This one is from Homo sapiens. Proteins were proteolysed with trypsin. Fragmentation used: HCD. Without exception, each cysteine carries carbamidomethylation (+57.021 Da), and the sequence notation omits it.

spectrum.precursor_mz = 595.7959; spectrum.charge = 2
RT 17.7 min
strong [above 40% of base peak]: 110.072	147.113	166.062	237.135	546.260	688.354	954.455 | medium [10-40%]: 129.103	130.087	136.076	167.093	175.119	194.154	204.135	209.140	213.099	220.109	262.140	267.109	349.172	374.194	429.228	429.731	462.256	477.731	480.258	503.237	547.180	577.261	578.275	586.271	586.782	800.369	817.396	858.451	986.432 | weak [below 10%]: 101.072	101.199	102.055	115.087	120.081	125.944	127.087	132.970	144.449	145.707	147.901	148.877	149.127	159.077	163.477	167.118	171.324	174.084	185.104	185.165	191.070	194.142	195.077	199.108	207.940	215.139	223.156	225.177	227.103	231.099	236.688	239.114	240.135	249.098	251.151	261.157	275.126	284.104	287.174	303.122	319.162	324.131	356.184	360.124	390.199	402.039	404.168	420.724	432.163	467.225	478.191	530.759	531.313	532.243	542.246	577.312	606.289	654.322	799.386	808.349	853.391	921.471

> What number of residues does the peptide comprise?
Its length is 10 residues.

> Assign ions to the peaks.
y1 147.113 | y2 262.140 | y3 349.172 | y4 462.256 | y6 688.354 | y7 817.396 | y8 954.455 | y8²⁺ 477.731 | y9²⁺ 546.260 | b2 237.135 | b3 374.194 | b4 503.237 | y1-H2O 129.103 | y1-NH3 130.087 | y7-H2O 799.386 | y7-NH3 800.369 | b3-H2O 356.184 | a2 209.140 | int(EP-CO) 199.108 | int(EP) 227.103 | int(HE-CO) 239.114 | int(HE-H2O) 249.098 | int(HE) 267.109 | int(HH) 275.126 | int(HHE) 404.168 | int(PQ(deam)LSD) 542.246 | imm(E) 102.055 | imm(H) 110.072

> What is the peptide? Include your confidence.
VHHEPQ(deam)LSDK
Probability: 99%

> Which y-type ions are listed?
y1, y2, y3, y4, y6, y7, y8 and y9.